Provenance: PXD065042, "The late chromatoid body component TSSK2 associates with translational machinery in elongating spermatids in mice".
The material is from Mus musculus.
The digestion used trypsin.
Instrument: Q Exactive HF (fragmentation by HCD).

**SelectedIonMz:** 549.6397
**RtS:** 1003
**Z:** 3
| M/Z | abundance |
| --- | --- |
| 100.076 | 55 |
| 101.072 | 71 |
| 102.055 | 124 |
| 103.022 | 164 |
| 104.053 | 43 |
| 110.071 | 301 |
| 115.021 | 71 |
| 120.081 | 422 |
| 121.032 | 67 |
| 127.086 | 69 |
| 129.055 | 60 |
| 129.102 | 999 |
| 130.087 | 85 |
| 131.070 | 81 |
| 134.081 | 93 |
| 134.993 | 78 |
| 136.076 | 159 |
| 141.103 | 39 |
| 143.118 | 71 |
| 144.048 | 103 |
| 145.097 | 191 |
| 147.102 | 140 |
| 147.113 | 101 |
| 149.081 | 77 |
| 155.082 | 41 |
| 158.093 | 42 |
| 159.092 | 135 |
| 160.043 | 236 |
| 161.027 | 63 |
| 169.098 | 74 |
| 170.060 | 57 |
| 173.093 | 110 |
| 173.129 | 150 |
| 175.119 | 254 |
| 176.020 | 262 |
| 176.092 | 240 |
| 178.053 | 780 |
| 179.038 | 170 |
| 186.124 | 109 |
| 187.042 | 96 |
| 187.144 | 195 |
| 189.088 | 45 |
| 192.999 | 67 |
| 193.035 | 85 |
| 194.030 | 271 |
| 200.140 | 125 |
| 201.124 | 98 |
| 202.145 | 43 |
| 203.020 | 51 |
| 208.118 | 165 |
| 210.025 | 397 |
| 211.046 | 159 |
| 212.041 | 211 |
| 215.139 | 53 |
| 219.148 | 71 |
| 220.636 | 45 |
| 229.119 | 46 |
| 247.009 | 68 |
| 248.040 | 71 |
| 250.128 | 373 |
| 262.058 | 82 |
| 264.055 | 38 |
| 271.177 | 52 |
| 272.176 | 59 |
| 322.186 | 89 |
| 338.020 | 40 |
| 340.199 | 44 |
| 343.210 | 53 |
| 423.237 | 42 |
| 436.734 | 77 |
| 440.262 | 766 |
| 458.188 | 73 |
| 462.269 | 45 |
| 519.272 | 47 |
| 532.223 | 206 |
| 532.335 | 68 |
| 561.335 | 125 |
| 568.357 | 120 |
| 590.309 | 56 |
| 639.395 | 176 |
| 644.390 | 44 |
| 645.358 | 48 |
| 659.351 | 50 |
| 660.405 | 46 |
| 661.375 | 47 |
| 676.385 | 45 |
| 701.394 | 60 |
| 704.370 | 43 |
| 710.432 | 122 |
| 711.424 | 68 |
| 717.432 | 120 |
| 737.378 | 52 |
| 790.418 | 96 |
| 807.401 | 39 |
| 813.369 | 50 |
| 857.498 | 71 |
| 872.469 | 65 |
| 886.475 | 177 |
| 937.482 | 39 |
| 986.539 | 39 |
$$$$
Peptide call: ATGKGFVEFAAKPPAR
ID confidence: 0.99
PTMs: none
Formula: C76H119N21O20
Calculated mass: 1645.8940 Da
Error: +2.0 ppm
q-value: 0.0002
Species: Mus musculus
Measured neutral mass: 1645.897 Da
Matched peaks: 102.055 = immonium E, 120.081 = immonium F, 145.097 = a2, 155.082 = b2-H2O, 158.093 = y1-NH3, 173.093 = b2, 175.119 = y1, 208.118 = b5++, 220.636 = y4++, 271.177 = internal-AAK, 322.186 = b7-H2O++, 340.199 = b4-H2O, 343.210 = y3, 423.237 = y4-NH3, 440.262 = y4, 568.357 = y5, 639.395 = y6, 645.358 = y12++, 661.375 = b7, 701.394 = b14++, 710.432 = y7, 790.418 = b8, 857.498 = y8, 937.482 = b9, 986.539 = y9